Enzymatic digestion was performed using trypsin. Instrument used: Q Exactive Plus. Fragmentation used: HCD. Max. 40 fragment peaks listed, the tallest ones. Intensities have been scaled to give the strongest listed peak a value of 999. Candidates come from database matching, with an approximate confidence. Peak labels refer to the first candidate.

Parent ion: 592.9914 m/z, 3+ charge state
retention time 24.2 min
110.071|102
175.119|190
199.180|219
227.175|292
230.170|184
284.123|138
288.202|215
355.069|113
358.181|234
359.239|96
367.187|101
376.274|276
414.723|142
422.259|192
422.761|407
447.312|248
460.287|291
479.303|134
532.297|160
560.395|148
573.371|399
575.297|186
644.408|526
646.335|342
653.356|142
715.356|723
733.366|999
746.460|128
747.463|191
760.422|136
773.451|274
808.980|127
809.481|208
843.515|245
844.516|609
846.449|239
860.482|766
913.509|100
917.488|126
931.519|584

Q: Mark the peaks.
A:
733.37	b6
860.48	y8
715.36	b6-H2O
931.52	y9
644.41	y6
573.37	y5
646.34	b5
460.29	y4
773.45	y7
846.45	b7
288.20	y2
175.12	y1
575.30	b4
230.17	whole tag
917.49	b8
913.51	y9-H2O
359.24	y3

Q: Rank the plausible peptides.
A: [+229.1629]-NSGSASIASEAITAIR, probability 0.99

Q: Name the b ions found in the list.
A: b4, b5, b6, b7 and b8.

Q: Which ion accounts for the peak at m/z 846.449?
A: The m/z 846.449 peak is b7, meaning the first 7 residues (NSGSASI), charge 1+.